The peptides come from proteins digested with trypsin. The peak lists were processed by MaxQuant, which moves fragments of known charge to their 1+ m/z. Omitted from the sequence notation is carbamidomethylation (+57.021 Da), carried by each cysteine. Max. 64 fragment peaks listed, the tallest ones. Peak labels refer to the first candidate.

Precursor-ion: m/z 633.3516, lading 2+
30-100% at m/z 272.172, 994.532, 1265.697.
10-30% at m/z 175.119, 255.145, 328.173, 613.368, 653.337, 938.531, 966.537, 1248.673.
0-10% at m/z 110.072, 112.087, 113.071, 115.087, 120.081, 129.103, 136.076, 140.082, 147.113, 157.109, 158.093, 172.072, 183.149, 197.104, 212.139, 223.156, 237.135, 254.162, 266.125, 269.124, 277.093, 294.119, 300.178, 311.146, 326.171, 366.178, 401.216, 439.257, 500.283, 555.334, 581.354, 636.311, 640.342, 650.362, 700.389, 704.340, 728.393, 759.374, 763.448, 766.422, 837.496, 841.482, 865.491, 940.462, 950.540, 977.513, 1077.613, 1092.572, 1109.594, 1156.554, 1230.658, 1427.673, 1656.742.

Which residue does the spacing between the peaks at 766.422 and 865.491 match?
The spacing of 99.069 matches valine (V), whose residue mass is 99.068.

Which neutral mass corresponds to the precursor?
1264.689 Da = 2 × (m/z − 1.00728).

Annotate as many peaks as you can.
- 175.119: y1 +R
- 272.172: y2 +P
- 401.216: y3 +E
- 500.283: y4 +V
- 613.368: y5 +L
- 728.393: y6 +D
- 841.482: y7 +L
- 938.531: y8 +P
- 172.072: b2 +NG
- 328.173: b3 +R
- 653.337: b6 +PLD
- 766.422: b7 +L
- 865.491: b8 +V
- 994.532: b9 +E
- 157.109: y1-H2O
- 158.093: y1-NH3
- 254.162: y2-H2O
- 255.145: y2-NH3
- 1077.613: y9-NH3
- 311.146: b3-NH3
- 636.311: b6-NH3
- 977.513: b9-NH3
- 300.178: a3
- 837.496: a8
- 966.537: a9
- 1265.697: parent
- 326.171: internal PLD
- 439.257: internal PLDL
- 112.087: immonium R-NH3

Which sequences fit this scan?
NGRPLDLVEPR - 0.99

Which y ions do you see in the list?
y1, y2, y3, y4, y5, y6, y7 and y8.

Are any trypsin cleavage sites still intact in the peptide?
It has none.